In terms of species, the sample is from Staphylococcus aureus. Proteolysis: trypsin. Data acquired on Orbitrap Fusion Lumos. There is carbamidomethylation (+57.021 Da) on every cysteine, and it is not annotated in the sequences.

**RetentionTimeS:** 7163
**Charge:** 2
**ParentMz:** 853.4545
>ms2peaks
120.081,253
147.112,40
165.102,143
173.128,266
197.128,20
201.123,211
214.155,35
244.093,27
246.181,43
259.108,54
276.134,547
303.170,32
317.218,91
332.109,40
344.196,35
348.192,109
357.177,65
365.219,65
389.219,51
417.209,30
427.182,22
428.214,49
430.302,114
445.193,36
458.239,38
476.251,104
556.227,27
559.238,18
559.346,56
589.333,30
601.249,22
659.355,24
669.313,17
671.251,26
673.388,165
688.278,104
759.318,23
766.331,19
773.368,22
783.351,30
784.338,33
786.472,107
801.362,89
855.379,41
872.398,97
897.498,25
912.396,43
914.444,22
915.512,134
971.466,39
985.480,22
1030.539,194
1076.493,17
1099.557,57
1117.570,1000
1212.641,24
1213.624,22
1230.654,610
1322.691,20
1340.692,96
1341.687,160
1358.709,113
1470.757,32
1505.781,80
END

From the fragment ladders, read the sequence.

Converting the precursor at m/z 853.4545 (2+) to neutral mass gives 1704.894 Da.

The y ladder begins at 19.018 (water plus a proton) and is read from the C-terminus:
y1 147.112: +128.094 = K
y2 246.181: +99.069 = V
y3 317.218: +71.037 = A
y4 430.302: +113.084 = L/I
y5 559.346: +129.044 = E
y6 673.388: +114.042 = N
y7 786.472: +113.084 = L/I
y8 915.512: +129.040 = E
y9 1030.539: +115.027 = D
y10 1117.570: +87.031 = S
y11 1230.654: +113.084 = L/I
y12 1358.709: +128.055 = Q
y13 1505.781: +147.072 = F
End of the y ladder to MH+: 200.12 = a gap (could be L/I + S, or T + V, in either order)

b fragments, read from the N-terminus, starting with one proton (1.007):
b2 201.123: +200.116 = a gap (could be L/I + S, or T + V, in either order)
b3 348.192: +147.069 = F
b4 476.251: +128.059 = Q
b5 589.333: +113.082 = L/I

Reading, N- to C-terminus: [200.116 Da]FQLSDELNELAVK (unresolved stretches are given as masses). L = Leu or Ile.

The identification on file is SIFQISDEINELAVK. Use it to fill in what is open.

- SI: calculated 200.116, observed 200.116
Total: 1704.893 Da calculated, 1704.894 Da from the precursor.

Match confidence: high, 99%
Explained peaks:
147.112  y1
246.181  y2
317.218  y3
430.302  y4
559.346  y5
673.388  y6
786.472  y7
915.512  y8
1030.539  y9
1117.570  y10
1230.654  y11
1358.709  y12
1505.781  y13
201.123  b2
348.192  b3
476.251  b4
589.333  b5
897.498  y8-H2O
1099.557  y10-H2O
1212.641  y11-H2O
1213.624  y11-NH3
1340.692  y12-H2O
1341.687  y12-NH3
458.239  b4-H2O
173.128  a2
244.093  int NE
276.134  int FQ
332.109  int SDE
357.177  int EIN
389.219  int IFQ
428.214  int NELA
445.193  int ISDE
120.081  Imm-F